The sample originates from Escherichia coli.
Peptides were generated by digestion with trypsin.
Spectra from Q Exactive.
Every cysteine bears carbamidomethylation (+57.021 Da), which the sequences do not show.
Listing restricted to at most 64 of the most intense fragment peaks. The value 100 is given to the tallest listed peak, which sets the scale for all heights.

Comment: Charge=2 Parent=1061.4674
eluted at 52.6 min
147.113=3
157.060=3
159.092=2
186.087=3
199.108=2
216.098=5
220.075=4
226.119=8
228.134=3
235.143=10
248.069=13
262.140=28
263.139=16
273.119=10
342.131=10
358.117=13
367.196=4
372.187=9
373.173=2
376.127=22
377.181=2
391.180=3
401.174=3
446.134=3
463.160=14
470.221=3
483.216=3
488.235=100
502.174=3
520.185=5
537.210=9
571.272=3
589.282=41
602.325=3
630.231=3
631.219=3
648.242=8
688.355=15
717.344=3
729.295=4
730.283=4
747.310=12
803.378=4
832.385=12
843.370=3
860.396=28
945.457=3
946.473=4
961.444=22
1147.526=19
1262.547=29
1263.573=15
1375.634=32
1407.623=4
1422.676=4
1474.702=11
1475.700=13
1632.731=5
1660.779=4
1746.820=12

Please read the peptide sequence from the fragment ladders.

Precursor record: m/z 1061.4674 | charge 2+ | neutral mass 2120.920 Da.

y ions, from the C-terminus, starting at water plus a proton (19.018):
y1 147.113: +128.095 = K
y2 262.140: +115.027 = D
y3 391.180: +129.040 = E
y4 488.235: +97.055 = P
y5 589.282: +101.047 = T
y6 688.355: +99.073 = V
y7 803.378: +115.023 = D
y9 961.444: +158.066 = maybe A + S, or G + T; order not shown
y10 1147.526: +186.082 = W
y12 1375.634: +228.108 = maybe D + L/I, or E + V, or M + P; order not shown
y13 1474.702: +99.068 = V
y 1746.820: +272.118 = a gap (residues unknown)
End of the y ladder to MH+: 375.11 = a gap (residues unknown)

b ions: N-terminus first, starting mass one proton (1.007):
b2 248.069: +247.062 = maybe C(+57.02) + S; order not shown
b3 376.127: +128.058 = Q
b4 463.160: +87.033 = S
b5 520.185: +57.025 = G
b6 648.242: +128.057 = Q
b7 747.310: +99.068 = V
b8 860.396: +113.086 = L/I
b 1262.547: +402.151 = a gap (residues unknown)

b 860.396 plus y 1147.526 differs from the neutral mass plus two protons by 115.01 = D
b 1262.547 plus y 961.444 differs from the neutral mass plus two protons by 101.06 = T
b 1262.547 plus y 803.378 differs from the neutral mass plus two protons by 57.01 = G

Reading, N- to C-terminus: <gap 247.062>QSGQVLDWTGDVTPEDK (unresolved stretches are given as masses). Mass does not tell L from I, so L stands for either.

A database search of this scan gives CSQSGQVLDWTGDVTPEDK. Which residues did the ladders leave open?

247.062: C[Carbamidomethyl]S, 247.063 by calculation
The peptide's calculated mass is 2120.932 Da.

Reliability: 90%
Fragment matches:
| m/z | ion |
|---|---|
| 488.235 | y4 |
| 589.282 | y5 |
| 1375.634 | y12 |
| 1262.547 | b11 |
| 262.140 | y2 |
| 860.396 | b8 |
| 376.127 | b3 |
| 961.444 | y9 |
| 1147.526 | y10 |
| 688.355 | y6 |
| 463.160 | b4 |
| 1475.700 | y13 13C |
| 358.117 | b3-H2O |
| 248.069 | b2 |
| 1746.820 | y16 |
| 747.310 | b7 |
| 1474.702 | y13 |
| 342.131 | int. PED |
| 273.119 | int. QSG |
| 372.187 | int. SGQV |
| 648.242 | b6 |
| 520.185 | b5 |
| 216.098 | int. SQ |
| 729.295 | b7-H2O |
| 220.075 | a2 |
| 730.283 | b7-NH3 |
| 803.378 | y7 |
| 631.219 | b6-NH3 |
| 470.221 | y4-H2O |
| 630.231 | b6-H2O |
| 843.370 | b8-NH3 |
| 147.113 | y1 |
| 446.134 | b4-NH3 |
| 571.272 | y5-H2O |
| 186.087 | int. GQ |
| 391.180 | y3 |
| 228.134 | int. QV |
| 502.174 | b5-H2O |
| 199.108 | int. TP |
| 373.173 | y3-H2O |
| 159.092 | imm W |